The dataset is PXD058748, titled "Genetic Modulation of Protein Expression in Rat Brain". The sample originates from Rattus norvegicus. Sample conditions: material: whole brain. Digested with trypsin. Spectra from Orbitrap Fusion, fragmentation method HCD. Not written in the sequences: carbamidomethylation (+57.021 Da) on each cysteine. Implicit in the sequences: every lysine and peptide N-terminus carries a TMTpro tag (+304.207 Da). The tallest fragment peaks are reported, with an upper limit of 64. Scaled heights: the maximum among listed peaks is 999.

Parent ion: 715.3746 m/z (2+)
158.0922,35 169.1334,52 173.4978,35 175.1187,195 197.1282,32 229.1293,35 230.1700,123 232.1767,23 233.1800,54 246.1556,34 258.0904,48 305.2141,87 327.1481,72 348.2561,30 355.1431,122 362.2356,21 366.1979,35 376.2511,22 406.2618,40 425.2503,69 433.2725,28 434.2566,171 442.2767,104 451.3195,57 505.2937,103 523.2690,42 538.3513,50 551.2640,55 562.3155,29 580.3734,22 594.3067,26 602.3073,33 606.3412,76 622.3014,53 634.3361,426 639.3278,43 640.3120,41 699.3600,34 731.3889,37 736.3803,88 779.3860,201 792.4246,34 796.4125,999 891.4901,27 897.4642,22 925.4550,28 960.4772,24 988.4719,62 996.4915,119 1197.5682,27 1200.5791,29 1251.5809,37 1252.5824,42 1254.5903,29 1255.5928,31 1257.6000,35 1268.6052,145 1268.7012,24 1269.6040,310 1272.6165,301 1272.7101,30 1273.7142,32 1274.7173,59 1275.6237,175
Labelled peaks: y1 at 175.1187, y2 at 246.1556, y4 at 442.2767, y5 at 602.3073, y6 at 699.3600, y7 at 796.4125, y8 at 925.4550, y9 at 996.4915, b1 at 434.2566, b2 at 505.2937, b3 at 634.3361, b4 at 731.3889, b6 at 988.4719, y1-17 at 158.0922, y2-17 at 229.1293, y4-17 at 425.2503, y7-17 at 779.3860, a1 at 406.2618, a3 at 606.3412, a6 at 960.4772, internal PV-28 at 169.1334, internal PV at 197.1282, internal PC at 258.0904, internal PPC at 355.1431, internal PPCPV at 551.2640, internal PPCPVA at 622.3014, intact tag at 305.2141
Shortlist:
#1 EAEPPCPVAR 99%
Modifications: only the fixed ones
Formula: C55[13C]7H101N15[15N]2O19S
Mass error: -0.7 ppm
Explained intensity: 59%
Bonds covered: 8 of 9
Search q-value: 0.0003
Source protein: Opioid growth factor receptor (Ogfr, Q9QXY4)
Residues: 411-420
Protein's organism: Rattus norvegicus